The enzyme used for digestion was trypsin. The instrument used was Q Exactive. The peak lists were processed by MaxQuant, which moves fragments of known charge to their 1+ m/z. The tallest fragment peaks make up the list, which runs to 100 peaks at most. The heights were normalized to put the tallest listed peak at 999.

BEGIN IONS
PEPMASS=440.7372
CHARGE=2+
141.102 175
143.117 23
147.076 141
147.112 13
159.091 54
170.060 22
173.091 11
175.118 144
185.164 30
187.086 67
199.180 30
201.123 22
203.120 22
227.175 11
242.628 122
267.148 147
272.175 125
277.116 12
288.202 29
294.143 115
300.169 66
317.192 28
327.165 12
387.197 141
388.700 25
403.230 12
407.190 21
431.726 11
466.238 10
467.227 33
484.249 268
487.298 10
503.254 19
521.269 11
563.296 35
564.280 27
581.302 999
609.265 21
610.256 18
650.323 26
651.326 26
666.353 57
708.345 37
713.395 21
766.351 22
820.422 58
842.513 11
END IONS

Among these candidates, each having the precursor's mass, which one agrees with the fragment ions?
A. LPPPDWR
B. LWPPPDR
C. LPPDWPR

Candidate B. Matched b and y ions by option: 1 for A, 6 for B and 2 for C.

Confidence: strong
Annotation: imm. W = 159.091 | y1 = 175.118 | y4 2+ = 242.628 | a2 = 272.175 | b2 = 300.169 | y3 = 387.197 | internal-PPPD = 407.190 | p-H2O 2+ = 431.726 | y4-H2O = 466.238 | y4-NH3 = 467.227 | y4 = 484.249 | y5-H2O = 563.296 | y5-NH3 = 564.280 | y5 = 581.302